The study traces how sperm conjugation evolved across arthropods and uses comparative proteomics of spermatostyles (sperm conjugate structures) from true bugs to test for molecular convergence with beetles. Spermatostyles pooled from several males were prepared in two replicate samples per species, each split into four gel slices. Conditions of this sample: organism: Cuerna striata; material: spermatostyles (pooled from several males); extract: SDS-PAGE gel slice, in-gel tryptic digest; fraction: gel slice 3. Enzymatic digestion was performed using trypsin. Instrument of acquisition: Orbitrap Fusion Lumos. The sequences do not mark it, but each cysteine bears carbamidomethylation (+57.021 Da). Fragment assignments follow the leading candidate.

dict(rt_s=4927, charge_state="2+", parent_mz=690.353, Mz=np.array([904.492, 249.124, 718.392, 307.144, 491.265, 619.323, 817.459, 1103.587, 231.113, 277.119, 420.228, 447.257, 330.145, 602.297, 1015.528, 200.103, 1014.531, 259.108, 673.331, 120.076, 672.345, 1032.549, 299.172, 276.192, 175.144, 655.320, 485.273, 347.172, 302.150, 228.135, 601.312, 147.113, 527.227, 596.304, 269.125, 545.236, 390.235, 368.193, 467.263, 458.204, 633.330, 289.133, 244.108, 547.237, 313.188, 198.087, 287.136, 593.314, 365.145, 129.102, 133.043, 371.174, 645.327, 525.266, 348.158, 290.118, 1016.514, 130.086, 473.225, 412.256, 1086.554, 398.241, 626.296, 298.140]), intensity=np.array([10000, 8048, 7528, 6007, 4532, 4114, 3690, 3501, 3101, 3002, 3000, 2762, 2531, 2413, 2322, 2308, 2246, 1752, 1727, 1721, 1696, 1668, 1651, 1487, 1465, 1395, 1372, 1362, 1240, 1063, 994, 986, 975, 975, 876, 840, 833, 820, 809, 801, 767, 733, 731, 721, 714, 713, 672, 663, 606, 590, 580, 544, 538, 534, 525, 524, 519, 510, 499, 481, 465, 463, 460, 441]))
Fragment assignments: 129.102 (y1-H2O); 130.086 (y1-NH3); 133.043 (C(cam) immonium); 147.113 (y1); 200.103 (int. AQ); 228.135 (int. VQ); 249.124 (a2); 259.108 (b2-H2O); 269.125 (int. AQS-H2O); 277.119 (b2); 287.136 (int. AQS); 289.133 (y2-H2O); 290.118 (y2-NH3); 299.172 (int. VQA); 307.144 (y2); 313.188 (int. QAL); 330.145 (b3-H2O); 347.172 (int. FAQ); 348.158 (b3); 398.241 (int. VVQA); 412.256 (int. VQAL); 420.228 (y3); 458.204 (b4-H2O); 491.265 (y4); 545.236 (b5-H2O); 602.297 (y5-NH3); 619.323 (y5); 718.392 (y6); 817.459 (y7); 904.492 (y8); 1014.531 (y9-H2O); 1015.528 (y9-NH3); 1032.549 (y9); 1086.554 (y10-NH3); 1103.587 (y10)
Match: EFAQSVVQALCK
Estimated probability: 0.99
Mods: only the fixed ones
Calculated monoisotopic mass: 1378.6915 Da
Matched intensity: 73%
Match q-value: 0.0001
Measured neutral mass: 1378.691 Da
Stretches of unproven order: E1-F2